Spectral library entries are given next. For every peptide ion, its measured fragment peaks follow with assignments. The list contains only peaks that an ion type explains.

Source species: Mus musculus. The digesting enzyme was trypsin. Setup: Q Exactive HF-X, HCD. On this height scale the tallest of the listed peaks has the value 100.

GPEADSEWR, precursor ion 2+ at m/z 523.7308
127.087		68 a2
155.082		69 b2
175.119		100 y1
284.124		25 b3
298.139		16 int. PEA
361.197		32 y2
577.272		38 y4
692.294		28 y5
763.328		29 y6
892.373		22 y7
Match probability: 99%

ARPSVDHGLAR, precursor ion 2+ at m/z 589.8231
86.097		12 immonium L/I
110.072		21 immonium H
175.119		30 y1
211.119		59 b2-NH3
228.146		38 b2
410.706		17 b8^2+
467.251		8 b9^2+
467.745		7 y9-NH3^2+
476.254		34 y9^2+
502.764		9 b10^2+
553.321		100 y5
580.817		19 precursor-H2O^2+
581.312		31 precursor-NH3^2+
626.325		92 b6
951.498		41 y9
Match probability: 99%

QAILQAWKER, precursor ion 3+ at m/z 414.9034
86.097		100 immonium L/I
101.071		9 a1
159.091		15 immonium W
175.119		14 y1
182.092		8 b2-H2O
199.180		55 int. IL-CO
227.175		16 int. IL
242.150		9 int. LQ
295.176		7 b3-H2O
304.161		8 y2
400.213		12 y6-H2O^2+
400.707		17 y6-NH3^2+
408.261		7 b4-H2O
408.900		14 precursor-H2O^3+
432.256		18 y3
465.761		18 y7^2+
536.320		5 b5-H2O
618.332		16 y4
689.372		24 y5
817.431		8 y6
Match probability: 99%

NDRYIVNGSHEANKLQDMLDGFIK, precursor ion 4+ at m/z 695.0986
260.196		38 y2
464.288		59 y4
579.307		42 y5
643.302		65 b11^2+
662.326		67 b5
690.846		84 precursor-NH3^4+
691.094		81 precursor-NH3^4+ iso1
692.397		52 y6
735.838		68 b13^2+
761.390		56 b6
799.884		50 b14^2+
800.390		55 b14^2+ iso1
811.416		37 y14^2+
823.434		56 y7
938.465		100 y8
1019.487		71 b9
1066.523		66 y9
Match probability: 99%